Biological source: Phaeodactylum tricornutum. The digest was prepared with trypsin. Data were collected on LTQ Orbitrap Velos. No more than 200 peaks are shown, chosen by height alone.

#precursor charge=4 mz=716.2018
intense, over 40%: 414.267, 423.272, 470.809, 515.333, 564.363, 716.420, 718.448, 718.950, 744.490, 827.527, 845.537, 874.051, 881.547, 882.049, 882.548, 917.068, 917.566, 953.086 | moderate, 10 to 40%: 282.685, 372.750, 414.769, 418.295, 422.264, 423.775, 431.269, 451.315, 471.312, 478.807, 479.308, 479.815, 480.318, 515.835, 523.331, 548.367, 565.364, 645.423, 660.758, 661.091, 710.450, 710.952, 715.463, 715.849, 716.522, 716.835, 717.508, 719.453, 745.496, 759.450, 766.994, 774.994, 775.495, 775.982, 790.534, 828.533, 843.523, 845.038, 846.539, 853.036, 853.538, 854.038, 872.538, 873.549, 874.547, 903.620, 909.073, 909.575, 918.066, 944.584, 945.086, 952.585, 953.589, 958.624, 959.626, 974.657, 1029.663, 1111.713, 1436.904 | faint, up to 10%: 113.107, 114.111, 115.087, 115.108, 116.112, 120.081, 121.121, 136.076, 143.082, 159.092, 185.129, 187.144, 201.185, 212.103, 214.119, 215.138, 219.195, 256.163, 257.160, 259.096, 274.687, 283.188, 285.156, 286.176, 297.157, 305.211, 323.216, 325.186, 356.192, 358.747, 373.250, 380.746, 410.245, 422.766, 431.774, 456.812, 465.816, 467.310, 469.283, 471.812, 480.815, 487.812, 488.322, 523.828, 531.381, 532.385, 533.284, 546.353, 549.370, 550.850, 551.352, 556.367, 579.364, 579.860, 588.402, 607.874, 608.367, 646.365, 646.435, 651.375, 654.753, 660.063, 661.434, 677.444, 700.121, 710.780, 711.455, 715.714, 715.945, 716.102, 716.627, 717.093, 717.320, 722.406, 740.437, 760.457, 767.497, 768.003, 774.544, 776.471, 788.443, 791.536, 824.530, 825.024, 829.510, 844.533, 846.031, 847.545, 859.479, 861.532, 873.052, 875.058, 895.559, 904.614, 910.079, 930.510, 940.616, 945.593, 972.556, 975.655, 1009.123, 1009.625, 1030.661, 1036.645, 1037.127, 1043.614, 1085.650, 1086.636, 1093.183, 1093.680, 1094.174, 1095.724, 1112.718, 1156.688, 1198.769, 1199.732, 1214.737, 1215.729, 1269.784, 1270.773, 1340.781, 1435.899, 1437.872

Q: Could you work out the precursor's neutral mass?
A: Applying (m/z − 1.00728) × 4 yields 2860.778 Da.

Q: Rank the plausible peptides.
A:
- [+304.2054]-LLGGVTIAAGGVLPNIHAILLP[+15.9949]K[+304.2054] - very likely, 90%

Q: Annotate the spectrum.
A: y1 = 451.315 | y2 = 564.363 | y2++ = 282.685 | y3 = 677.444 | y4 = 790.534 | y5 = 903.620 | y6 = 974.657 | y7 = 1111.713 | y7++ = 556.367 | y10 = 1435.899 | y10++ = 718.448 | y11++ = 774.994 | y12++ = 824.530 | y13++ = 853.036 | y14++ = 881.547 | y15++ = 917.068 | y16++ = 952.585 | y17++ = 1009.123 | b1 = 418.295 | b2 = 531.381 | b3 = 588.402 | b4 = 645.423 | b5 = 744.490 | b6 = 845.537 | b7 = 958.624 | b8 = 1029.663 | b11 = 1214.737 | b17++ = 944.584 | b19++ = 1036.645 | b20++ = 1093.183 | y2-H2O = 546.353 | b6-H2O = 827.527 | b7-H2O = 940.616 | int AA-CO = 115.087 | int AA = 143.082 | int IA = 185.129 | int TI-CO = 187.144 | int PN = 212.103 | int GGV = 214.119 | int TI = 215.138 | int IAA = 256.163 | int AGGV = 285.156 | int TIA = 286.176 | int LPN = 325.186 | int PNIHA = 533.284 | int PNIHAI = 646.365 | intact tag = 305.211 | reporter ion = 113.107 | reporter ion = 114.111 | reporter ion = 115.108 | reporter ion = 116.112 | reporter ion = 121.121 | y2++ isotope = 283.188 | b2 isotope = 532.385 | y2 isotope = 565.364 | y10++ isotope = 718.950 | y10++ 2nd isotope = 719.453 | b5 isotope = 745.496 | y11++ isotope = 775.495 | y4 isotope = 791.536 | b6-H2O isotope = 828.533 | b6 isotope = 846.539 | b6 2nd isotope = 847.545 | y13++ isotope = 853.538 | y13++ 2nd isotope = 854.038 | y14++ isotope = 882.049 | y14++ 2nd isotope = 882.548 | y15++ isotope = 917.566 | y15++ 2nd isotope = 918.066 | b17++ isotope = 945.086 | b17++ 2nd isotope = 945.593 | y16++ isotope = 953.086 | y16++ 2nd isotope = 953.589 | b7 isotope = 959.626 | y6 isotope = 975.655 | y17++ isotope = 1009.625 | b8 isotope = 1030.661 | b20++ isotope = 1093.680 | b20++ 2nd isotope = 1094.174 | y7 isotope = 1112.718 | y10 isotope = 1436.904

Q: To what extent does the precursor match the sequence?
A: The theoretical m/z is 716.2005, which gives an error of +1.9 ppm.

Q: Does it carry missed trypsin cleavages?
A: Missed cleavages: none.